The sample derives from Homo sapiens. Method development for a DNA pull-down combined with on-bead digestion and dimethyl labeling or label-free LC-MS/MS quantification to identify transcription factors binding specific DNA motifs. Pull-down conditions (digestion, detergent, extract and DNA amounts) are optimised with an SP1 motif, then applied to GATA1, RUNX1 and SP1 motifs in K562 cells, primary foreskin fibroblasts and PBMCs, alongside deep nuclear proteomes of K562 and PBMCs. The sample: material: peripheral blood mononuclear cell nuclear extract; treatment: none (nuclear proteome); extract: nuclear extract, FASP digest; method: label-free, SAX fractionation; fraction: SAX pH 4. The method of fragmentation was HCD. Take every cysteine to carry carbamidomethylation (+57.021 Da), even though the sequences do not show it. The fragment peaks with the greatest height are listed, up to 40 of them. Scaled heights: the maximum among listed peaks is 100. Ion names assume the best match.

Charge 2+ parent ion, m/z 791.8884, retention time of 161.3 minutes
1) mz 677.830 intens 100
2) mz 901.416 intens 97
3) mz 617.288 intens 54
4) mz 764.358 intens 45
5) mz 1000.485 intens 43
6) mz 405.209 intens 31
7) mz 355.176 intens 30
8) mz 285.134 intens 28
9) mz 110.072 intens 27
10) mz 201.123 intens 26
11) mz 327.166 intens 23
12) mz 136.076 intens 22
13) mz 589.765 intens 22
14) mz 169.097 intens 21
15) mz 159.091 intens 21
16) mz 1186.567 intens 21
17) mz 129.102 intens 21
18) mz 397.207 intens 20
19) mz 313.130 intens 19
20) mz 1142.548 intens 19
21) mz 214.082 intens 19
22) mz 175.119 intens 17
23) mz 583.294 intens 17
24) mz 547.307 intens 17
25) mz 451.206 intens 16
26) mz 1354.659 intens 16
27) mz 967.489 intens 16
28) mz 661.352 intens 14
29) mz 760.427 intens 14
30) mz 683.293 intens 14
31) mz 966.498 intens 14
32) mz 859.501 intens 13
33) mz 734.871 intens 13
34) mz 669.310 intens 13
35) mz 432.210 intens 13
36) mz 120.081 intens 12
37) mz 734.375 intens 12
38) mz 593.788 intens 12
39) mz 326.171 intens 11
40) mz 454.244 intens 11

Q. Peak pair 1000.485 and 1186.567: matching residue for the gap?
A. That is a gap of 186.082, so it matches tryptophan (W) (residue mass 186.079).

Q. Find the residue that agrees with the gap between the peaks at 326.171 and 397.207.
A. Delta = 71.036; match: alanine (A) (residue mass 71.037).

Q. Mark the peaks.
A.
175.12: y1
405.21: y3
617.29: y5
764.36: y6
901.42: y7
451.21: y7^2
1000.49: y8
1186.57: y9
593.79: y9^2
1354.66: y11
677.83: y11^2
734.38: y12^2
326.17: b3
397.21: b4
583.29: b5
669.31: y11-NH3^2
201.12: a2
169.10: internal PA
285.13: internal HF
355.18: internal PAW
454.24: internal PAWV
110.07: imm(H)
120.08: imm(F)
159.09: imm(W)
734.87: y12^2+i

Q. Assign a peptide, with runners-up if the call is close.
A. {"DLPAWVHFPDTER": "high"}

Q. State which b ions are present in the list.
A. b3, b4 and b5.

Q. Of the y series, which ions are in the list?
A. y1, y3, y5, y6, y7, y8, y9, y11 and y12.